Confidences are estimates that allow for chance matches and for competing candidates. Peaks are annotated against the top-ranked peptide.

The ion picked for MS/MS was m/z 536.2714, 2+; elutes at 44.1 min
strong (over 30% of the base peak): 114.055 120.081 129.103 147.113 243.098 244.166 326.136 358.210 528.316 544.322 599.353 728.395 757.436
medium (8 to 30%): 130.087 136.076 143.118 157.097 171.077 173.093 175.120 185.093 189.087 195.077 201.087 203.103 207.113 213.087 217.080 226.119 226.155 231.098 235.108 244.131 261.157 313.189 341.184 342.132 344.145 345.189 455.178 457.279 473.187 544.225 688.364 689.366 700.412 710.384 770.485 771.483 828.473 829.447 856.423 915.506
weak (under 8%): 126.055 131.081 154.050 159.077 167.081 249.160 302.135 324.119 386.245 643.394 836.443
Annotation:
y1 +K	147.113
y2 +P	244.166
y3 +N	358.210
y4 +V	457.279
y5 +A	528.316
y6 +A	599.353
y7 +E	728.395
y8 +T	829.447
b1 +[+42.0106]-A	114.055
b2 +E	243.098
b3 +T	344.145
b4 +E	473.187
b5 +A	544.225
y1-H2O	129.103
y1-NH3	130.087
y2-H2O	226.155
y3-NH3	341.184
y7-H2O	710.384
b3-H2O	326.136
b4-H2O	455.178
int EA-CO	173.093
int EA	201.087
int ET-CO	203.103
int ET-H2O	213.087
int ET	231.098
int TEA	302.135
Top candidate: [+42.0106]-AETEAAVNPK (very strong)
PTMs: acetylation on the N-terminus; Calculated monoisotopic mass: 1070.5244 Da; Share of listed intensity explained: 58%; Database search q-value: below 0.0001; Measured neutral mass: 1070.528 Da; Residues the ladder does not order: none

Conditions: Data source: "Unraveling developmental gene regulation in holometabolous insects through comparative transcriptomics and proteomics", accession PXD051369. The sample was taken from Bombyx mori. The sample: material: whole animal; time: pupa, day 3 post-pupation; stage: pupa. The proteins were cleaved with trypsin. The spectra come from Orbitrap Exploris 480, and fragmentation was by HCD.